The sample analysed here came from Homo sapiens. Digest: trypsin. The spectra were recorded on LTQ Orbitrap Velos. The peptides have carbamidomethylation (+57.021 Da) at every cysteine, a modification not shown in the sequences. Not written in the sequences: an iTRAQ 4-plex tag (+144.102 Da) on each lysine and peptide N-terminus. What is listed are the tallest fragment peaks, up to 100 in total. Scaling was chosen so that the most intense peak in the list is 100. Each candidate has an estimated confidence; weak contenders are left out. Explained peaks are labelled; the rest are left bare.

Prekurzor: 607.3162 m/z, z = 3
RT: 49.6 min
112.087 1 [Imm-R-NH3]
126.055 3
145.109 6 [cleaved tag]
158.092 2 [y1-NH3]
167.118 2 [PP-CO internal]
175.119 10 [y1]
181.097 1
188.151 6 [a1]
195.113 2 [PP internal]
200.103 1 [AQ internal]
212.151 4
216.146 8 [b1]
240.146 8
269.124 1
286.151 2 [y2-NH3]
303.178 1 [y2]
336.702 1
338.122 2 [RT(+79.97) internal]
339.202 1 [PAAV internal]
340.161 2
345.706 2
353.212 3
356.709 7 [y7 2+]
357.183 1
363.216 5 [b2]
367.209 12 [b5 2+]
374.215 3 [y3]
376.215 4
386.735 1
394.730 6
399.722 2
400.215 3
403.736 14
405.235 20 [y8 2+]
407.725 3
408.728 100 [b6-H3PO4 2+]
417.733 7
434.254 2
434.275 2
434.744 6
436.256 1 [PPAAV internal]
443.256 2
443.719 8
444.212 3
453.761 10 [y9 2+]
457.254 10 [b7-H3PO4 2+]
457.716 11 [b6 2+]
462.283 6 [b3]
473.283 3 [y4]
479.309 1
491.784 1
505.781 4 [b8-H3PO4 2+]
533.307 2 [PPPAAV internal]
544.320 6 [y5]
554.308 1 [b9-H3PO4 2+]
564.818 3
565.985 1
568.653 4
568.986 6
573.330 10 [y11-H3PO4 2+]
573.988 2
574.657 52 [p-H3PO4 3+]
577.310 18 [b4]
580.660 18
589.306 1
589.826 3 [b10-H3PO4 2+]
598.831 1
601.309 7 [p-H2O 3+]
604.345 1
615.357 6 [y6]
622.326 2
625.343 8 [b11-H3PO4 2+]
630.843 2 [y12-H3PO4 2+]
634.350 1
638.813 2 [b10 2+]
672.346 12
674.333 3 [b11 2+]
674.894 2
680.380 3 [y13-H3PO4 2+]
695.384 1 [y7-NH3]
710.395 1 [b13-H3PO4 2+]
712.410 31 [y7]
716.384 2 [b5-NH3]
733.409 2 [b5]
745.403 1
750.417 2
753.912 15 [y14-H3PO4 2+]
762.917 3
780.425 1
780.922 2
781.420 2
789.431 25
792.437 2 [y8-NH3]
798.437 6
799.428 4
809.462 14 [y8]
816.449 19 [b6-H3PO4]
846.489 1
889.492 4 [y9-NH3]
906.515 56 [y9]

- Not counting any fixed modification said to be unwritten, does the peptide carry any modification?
  Yes, it bears phosphorylation on T6.

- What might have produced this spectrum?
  {"AFVDRT(+79.97)PPPAAVAQR": "99%"}

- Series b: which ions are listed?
  b1, b2, b3, b4, b5, b6, b10 and b11.

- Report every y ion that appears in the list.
  y1, y2, y3, y4, y5, y6, y7, y8 and y9.